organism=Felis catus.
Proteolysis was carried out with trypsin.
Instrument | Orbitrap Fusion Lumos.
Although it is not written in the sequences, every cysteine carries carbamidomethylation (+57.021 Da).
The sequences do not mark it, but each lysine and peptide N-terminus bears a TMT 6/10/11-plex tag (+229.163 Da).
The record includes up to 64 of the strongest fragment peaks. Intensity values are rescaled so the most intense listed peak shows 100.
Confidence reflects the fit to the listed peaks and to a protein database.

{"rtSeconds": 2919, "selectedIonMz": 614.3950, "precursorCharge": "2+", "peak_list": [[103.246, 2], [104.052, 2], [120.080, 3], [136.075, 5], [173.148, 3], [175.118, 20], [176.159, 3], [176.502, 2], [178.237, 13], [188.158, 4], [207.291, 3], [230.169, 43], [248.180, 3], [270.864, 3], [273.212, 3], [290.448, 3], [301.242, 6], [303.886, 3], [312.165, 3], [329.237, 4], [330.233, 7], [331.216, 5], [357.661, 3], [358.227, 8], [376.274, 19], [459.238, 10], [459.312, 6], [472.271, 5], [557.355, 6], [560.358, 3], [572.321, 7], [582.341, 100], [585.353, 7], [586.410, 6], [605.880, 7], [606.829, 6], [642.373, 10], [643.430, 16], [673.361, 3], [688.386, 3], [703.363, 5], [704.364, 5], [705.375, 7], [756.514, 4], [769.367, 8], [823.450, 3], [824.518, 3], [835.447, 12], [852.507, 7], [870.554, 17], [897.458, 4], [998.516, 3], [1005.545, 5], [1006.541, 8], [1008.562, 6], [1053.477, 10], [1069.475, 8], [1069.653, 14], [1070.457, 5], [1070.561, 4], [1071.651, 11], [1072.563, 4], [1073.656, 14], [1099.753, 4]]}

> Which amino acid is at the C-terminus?
K = lysine.

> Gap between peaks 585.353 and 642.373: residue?
The gap comes to 57.020. The residue that fits is glycine (G), residue mass 57.021.

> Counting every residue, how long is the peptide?
Residue count: 8.

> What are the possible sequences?
QGGLGPIK
Probability correct: 98%
Alternative assignments: none in contention

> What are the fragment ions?
tag ion 230.169
a1+ 330.233
b1+ 358.227
y1+ 376.274
b3+ 472.271
a4+ 557.355
b4+ 585.353
y3+ 586.410
p-NH3++ 605.880
b5+ 642.373
y4+ 643.430
y5+ 756.514
a7+ 824.518
b7+ 852.507
y7+ 870.554

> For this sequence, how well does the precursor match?
Theoretical m/z 614.3949; mass error +0.2 ppm.

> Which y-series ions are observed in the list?
y1, y3, y4, y5 and y7.

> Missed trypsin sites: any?
Missed sites: 0.

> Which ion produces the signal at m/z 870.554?
That's y7+ at m/z 870.554, in other words the last 7 residues (GGLGPIK), charge 1+.